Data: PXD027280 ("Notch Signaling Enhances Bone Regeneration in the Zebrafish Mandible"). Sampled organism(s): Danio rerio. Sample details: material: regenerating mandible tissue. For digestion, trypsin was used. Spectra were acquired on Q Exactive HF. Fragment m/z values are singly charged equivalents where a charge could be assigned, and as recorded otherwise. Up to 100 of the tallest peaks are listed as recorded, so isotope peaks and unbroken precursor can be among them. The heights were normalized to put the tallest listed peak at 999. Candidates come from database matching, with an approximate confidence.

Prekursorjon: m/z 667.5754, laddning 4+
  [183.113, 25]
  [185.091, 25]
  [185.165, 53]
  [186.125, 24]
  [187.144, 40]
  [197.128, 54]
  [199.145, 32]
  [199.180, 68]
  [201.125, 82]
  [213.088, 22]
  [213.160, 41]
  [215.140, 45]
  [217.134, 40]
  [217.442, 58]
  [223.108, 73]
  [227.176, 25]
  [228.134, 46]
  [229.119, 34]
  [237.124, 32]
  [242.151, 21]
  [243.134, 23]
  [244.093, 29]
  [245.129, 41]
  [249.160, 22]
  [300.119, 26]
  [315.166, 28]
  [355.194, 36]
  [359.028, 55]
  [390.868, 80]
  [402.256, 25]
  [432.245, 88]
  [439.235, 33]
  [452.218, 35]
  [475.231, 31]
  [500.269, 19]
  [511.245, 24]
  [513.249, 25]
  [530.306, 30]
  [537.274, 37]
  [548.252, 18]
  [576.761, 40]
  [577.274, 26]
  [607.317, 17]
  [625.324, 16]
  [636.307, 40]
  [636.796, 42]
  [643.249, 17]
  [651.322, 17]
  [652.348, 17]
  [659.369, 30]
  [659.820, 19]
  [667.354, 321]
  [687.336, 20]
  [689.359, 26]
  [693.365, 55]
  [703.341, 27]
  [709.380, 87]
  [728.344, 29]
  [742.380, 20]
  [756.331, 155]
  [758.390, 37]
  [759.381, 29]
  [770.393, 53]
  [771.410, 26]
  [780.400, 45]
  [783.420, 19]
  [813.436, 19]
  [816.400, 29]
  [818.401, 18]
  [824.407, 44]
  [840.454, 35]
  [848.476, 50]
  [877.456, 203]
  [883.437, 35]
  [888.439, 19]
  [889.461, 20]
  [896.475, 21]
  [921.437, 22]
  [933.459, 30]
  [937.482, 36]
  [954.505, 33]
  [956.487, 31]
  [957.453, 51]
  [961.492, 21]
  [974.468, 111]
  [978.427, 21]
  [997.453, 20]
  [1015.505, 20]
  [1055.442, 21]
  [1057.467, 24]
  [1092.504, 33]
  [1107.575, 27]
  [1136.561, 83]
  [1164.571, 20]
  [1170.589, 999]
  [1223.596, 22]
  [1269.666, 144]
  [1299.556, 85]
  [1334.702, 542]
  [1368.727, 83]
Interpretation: FNDEHIPDSPFVVPVASPSDDARR
Reliability: 99%
PTMs: none; Molecular formula: C117H175N33O39; Intensity explained: 36%; Backbone bonds with an ion: 12 of 23; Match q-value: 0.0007; Protein match: Filamin-A isoform X1 (flna, A0A8M3AYA1); Organism: Danio rerio; Neutral mass: 2666.272 Da; Order not fixed by the main ion series: F1-H5, P7-S9, P18-D21, A22-R24
Fragment matches: y3 = 402.256 | y7 = 816.400 | y8++ = 452.218 | y9 = 974.468 | y10++ = 537.274 | y11 = 1170.589 | y11+++ = 390.868 | y12 = 1269.666 | y13 = 1368.727 | y14++ = 758.390 | y18++ = 956.487 | b5 = 643.249 | b6 = 756.331 | b9 = 1055.442 | b10++ = 576.761 | b11 = 1299.556 | y4-NH3 = 500.269 | y9-NH3 = 957.453 | y11-NH3++ = 577.274 | internal PDS = 300.119